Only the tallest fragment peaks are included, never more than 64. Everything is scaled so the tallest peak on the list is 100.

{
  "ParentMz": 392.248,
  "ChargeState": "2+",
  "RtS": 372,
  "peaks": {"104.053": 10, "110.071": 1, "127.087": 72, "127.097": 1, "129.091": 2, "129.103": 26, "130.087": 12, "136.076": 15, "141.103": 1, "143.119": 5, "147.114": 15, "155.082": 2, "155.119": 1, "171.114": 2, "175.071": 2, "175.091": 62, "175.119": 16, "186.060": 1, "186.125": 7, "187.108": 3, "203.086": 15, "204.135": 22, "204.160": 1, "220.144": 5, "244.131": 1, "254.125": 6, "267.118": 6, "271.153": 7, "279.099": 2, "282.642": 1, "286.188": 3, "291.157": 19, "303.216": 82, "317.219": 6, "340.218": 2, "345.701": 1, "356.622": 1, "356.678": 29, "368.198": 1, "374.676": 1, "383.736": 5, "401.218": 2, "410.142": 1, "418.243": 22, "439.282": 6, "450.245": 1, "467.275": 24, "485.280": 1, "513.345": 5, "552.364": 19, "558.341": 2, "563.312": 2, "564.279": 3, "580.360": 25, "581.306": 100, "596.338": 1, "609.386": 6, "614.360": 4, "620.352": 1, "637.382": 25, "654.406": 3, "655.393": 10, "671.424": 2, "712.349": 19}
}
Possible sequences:
1. NRPVLGK 99%
PTMs: none
Monoisotopic mass: 782.4763 Da
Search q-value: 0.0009
Precursor neutral mass: 782.481 Da
Termini: one end was not made by the enzyme
Residues whose order the peaks leave open: N1-R2, P3-V4
Assigned peaks: 147.114 is y1; 204.135 is y2; 317.219 is y3; 513.345 is y5; 271.153 is b2; 467.275 is b4; 580.360 is b5; 637.382 is b6; 129.103 is y1-H2O; 130.087 is y1-NH3; 186.125 is y2-H2O; 187.108 is y2-NH3; 254.125 is b2-NH3; 450.245 is b4-NH3; 620.352 is b6-NH3; 439.282 is a4; 552.364 is a5; 609.386 is a6; 383.736 is prec-NH3 2+

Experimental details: Conditions of this sample: material: cells; genotype: wild type; treatment: electron donor: ethanol; dose: 20 mM; medium: sulfate basal medium with cobalt and vitamin B12; time: mid-exponential phase. The peptides come from proteins digested with trypsin. Spectra were acquired by HCD fragmentation; the instrument was Orbitrap Exploris 480.